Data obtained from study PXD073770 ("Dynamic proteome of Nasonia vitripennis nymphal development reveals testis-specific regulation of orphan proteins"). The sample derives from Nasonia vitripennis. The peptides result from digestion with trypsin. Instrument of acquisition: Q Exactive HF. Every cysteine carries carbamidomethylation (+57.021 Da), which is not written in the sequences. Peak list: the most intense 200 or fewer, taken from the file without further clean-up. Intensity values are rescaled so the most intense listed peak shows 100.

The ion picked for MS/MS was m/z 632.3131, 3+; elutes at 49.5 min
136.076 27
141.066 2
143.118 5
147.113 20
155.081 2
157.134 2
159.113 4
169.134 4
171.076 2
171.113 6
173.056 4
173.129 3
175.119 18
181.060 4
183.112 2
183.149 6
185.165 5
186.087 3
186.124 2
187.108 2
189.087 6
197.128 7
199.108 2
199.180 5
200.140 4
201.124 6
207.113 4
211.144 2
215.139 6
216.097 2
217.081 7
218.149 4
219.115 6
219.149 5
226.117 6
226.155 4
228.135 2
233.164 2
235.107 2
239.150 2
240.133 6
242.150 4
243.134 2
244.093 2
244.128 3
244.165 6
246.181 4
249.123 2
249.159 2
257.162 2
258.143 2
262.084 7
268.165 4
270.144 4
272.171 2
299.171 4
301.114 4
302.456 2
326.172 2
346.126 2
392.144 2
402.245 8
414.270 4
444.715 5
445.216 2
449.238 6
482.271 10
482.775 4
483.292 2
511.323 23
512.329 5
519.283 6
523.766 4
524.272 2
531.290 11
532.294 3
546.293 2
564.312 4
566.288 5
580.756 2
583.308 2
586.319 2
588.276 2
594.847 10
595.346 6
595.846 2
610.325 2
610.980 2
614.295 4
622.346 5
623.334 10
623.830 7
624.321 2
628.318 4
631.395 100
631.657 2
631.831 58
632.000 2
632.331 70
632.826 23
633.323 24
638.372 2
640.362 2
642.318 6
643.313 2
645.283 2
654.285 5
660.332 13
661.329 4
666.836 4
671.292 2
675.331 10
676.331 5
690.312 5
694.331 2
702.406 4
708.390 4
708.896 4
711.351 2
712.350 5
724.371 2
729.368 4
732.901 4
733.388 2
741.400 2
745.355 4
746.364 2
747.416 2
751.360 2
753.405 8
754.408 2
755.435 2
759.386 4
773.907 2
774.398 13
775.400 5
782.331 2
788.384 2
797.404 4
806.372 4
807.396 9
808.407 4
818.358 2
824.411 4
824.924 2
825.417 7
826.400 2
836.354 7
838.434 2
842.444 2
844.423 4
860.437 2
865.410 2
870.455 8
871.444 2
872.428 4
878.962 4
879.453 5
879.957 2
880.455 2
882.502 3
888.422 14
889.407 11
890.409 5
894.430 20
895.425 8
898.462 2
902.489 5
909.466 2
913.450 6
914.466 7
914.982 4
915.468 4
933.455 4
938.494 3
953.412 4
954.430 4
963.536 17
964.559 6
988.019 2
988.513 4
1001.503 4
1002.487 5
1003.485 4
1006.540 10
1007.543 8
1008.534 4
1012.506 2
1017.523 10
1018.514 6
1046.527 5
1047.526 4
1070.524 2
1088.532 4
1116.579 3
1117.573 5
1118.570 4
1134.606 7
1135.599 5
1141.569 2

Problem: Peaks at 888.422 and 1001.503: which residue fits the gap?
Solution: Gap of 113.081 observed, consistent with residue mass 113.084 for leucine or isoleucine (L/I).

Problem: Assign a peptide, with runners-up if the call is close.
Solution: M(ox)VIRENELSFEEGAVR
Assignment confidence: very strong, 99%

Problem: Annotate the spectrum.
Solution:
175.119 → y1
183.112 → b2-CH4SO
219.115 → a2
257.162 → y2-NH3
402.245 → y4
444.715 → b7^2+
445.216 → b7^2+ iso1
531.290 → y5
532.294 → y5 iso1
610.980 → prec-CH4SO^3+
628.318 → b5-NH3
642.318 → y6-H2O
643.313 → y6-NH3
660.332 → y6
661.329 → y6 iso1
690.312 → y12^2+
759.386 → b6
807.396 → y7
808.407 → y7 iso1
824.924 → y14^2+
888.422 → b7
894.430 → y8
1001.503 → b8
1070.524 → b9-H2O
1088.532 → b9

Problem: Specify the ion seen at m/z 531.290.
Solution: The ion at m/z 531.290 is y5, corresponding to the last 5 residues (EGAVR), charge 1+.

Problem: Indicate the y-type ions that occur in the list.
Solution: y1, y4, y5, y6, y7, y8, y12 and y14.

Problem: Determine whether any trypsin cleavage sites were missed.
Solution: Missed cleavages: 1; C-terminal to R4.